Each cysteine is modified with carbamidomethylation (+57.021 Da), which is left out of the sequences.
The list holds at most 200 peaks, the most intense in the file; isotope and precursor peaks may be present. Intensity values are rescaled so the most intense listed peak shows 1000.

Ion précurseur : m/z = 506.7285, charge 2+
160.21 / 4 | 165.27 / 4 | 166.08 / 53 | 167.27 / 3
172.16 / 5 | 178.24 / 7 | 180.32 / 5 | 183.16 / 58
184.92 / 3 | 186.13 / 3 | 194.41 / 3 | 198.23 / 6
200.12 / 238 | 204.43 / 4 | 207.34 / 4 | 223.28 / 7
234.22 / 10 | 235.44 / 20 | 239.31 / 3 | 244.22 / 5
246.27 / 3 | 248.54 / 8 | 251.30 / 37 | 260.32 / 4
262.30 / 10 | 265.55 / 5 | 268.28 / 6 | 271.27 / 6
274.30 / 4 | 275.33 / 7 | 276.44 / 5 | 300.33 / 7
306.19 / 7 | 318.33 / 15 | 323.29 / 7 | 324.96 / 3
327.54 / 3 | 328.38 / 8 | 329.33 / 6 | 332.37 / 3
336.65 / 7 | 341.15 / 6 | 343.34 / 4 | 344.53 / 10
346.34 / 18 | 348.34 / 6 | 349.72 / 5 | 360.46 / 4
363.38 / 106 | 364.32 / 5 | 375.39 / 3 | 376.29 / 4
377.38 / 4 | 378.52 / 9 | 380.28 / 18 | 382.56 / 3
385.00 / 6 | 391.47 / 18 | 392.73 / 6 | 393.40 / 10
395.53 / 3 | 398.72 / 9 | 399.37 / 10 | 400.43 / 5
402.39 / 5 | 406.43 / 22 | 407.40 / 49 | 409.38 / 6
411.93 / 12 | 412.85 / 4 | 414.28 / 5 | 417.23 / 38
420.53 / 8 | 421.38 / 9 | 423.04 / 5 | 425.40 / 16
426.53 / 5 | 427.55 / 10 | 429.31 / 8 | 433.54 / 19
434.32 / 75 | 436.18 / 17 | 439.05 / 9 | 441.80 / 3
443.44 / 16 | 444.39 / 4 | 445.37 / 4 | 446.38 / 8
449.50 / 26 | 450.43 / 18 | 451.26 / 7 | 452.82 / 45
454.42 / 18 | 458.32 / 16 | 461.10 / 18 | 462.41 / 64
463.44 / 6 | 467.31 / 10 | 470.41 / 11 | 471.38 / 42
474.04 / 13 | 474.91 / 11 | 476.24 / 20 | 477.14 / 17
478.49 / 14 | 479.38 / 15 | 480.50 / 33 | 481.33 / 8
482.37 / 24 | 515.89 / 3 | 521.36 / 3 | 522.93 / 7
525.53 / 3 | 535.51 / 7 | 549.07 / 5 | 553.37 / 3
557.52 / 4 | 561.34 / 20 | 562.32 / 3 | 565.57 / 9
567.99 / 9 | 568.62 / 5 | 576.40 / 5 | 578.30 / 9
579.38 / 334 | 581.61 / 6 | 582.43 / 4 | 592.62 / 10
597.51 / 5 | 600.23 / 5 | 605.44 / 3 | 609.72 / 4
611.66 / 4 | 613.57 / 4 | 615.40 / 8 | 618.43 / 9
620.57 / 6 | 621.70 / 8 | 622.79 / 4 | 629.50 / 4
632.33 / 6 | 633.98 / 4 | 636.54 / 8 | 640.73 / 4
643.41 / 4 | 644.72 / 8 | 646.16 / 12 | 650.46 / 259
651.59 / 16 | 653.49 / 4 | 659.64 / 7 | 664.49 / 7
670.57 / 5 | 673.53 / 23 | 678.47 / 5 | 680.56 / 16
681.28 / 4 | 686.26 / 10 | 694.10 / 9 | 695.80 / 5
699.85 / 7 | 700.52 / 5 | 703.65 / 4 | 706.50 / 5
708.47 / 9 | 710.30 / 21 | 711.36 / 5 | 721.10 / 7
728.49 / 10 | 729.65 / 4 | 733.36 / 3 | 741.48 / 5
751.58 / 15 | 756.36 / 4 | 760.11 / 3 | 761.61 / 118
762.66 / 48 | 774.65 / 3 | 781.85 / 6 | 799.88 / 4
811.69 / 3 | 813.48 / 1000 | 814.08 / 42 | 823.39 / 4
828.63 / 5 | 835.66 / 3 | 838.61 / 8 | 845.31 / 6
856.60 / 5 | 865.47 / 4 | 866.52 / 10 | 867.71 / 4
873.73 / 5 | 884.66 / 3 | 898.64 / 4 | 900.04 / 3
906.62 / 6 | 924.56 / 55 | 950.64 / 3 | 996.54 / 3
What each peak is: y4 at 482.37; y5 +P at 579.38; y6 +A at 650.46; y7 +Y at 813.48; y8++ +Q at 471.38; b2 +AQ at 200.12; b3 +Y at 363.38; b4 +A at 434.32; y8-NH3 at 924.56; y8-H2O++ at 462.41; b2-NH3 at 183.16; b4-NH3 at 417.23; b3 13C at 364.32; y6 13C at 651.59
Putative peptide: AQYAPGYDK
Est. probability: 99%
Lower-ranked matches: n/a
Mods: none
Molecular formula: C46H65N11O15
Monoisotopic mass: 1011.4662 Da
Protein: Complement factor B (CFB, P00751)
Neutral mass: 1011.442 Da
Stretches of unproven order: G6-K9

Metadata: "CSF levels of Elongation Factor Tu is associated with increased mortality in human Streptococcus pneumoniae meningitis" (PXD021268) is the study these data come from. Sample from Homo sapiens. Recorded for this sample: material: cerebrospinal fluid; clinical group: pneumococcal meningitis; time: hospital admission, before antibiotics. Proteolysis: trypsin. The instrument was LTQ Orbitrap, and the fragmentation method was CID. The fragment scans are low resolution (about ±0.5 m/z).